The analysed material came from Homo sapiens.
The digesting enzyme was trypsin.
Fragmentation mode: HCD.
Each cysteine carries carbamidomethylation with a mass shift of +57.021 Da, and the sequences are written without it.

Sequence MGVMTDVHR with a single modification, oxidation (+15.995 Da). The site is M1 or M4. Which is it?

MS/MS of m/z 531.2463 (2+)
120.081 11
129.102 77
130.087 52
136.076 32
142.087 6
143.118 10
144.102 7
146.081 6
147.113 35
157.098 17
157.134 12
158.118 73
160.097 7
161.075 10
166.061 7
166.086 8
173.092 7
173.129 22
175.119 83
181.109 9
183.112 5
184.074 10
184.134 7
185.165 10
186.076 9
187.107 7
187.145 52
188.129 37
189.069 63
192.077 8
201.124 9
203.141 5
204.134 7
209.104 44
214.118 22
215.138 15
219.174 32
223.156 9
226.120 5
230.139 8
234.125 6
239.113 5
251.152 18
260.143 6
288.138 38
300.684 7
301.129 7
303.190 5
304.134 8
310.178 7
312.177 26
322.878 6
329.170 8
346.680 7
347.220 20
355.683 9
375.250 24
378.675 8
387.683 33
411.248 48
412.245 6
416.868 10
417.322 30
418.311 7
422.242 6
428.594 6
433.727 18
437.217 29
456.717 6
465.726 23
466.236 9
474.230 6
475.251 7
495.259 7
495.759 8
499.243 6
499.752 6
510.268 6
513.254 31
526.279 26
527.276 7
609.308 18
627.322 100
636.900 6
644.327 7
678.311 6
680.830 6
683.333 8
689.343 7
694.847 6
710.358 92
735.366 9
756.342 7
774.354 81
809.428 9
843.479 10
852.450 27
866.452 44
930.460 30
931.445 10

A fit to b2 at 189.069, b3 at 288.138 and y6 at 774.354 is obtained with M4 and not with M1. Site assignment: M4 (MGVM[+15.9949]TDVHR).

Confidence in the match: 0.99
Ion assignments: a2 (161.075) | y1 (175.119) | b2 (189.069) | a3 (260.143) | b3 (288.138) | int(GVM[+15.9949]) (304.134) | y2 (312.177) | y6-CH4SO++ (355.683) | y6-H2O++ (378.675) | y6++ (387.683) | y3 (411.248) | y8-CH4SO++ (433.727) | y7++ (437.217) | y8-H2O++ (456.717) | y8++ (465.726) | y4 (526.279) | y5-H2O (609.308) | y5 (627.322) | y6-CH4SO (710.358) | y6-H2O (756.342) | y6 (774.354) | y7-CH4SO (809.428) | y8-CH4SO (866.452)